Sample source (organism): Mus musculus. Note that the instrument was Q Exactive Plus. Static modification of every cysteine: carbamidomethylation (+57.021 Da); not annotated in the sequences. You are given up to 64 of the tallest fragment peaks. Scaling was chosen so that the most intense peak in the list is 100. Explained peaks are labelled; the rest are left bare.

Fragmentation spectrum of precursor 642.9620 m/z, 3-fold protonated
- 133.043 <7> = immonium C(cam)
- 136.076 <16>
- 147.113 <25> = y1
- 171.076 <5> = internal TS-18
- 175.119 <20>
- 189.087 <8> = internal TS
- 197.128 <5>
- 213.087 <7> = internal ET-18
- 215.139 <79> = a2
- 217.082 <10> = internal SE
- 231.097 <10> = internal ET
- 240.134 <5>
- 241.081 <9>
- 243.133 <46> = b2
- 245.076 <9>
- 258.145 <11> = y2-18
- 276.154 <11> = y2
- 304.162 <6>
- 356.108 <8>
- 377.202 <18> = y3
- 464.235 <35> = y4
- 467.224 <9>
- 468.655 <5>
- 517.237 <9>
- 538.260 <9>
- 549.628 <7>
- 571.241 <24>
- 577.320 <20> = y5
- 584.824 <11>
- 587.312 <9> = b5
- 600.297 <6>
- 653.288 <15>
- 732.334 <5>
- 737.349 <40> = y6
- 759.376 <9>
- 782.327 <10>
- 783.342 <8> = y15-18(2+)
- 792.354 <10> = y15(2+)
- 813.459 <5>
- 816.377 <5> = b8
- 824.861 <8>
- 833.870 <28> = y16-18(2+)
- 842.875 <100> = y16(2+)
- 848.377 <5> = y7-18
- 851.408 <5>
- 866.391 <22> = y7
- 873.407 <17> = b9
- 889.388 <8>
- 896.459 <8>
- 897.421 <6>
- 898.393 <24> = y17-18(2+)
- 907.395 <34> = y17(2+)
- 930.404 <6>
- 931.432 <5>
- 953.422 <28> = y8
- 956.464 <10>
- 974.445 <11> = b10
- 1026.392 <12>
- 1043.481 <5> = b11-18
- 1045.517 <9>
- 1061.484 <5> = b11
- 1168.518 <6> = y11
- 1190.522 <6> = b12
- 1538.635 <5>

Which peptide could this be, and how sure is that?
LETSRGDGGTSECLSTEK (secure)

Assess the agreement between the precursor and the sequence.
Taking 642.9618 as the calculated m/z, the error equals +0.3 ppm.

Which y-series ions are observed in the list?
y1, y2, y3, y4, y5, y6, y7, y8, y11, y15, y16 and y17.

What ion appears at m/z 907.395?
The peak at m/z 907.395 belongs to y17(2+), i.e. the last 17 residues (ETSRGDGGTSECLSTEK), charge 2+.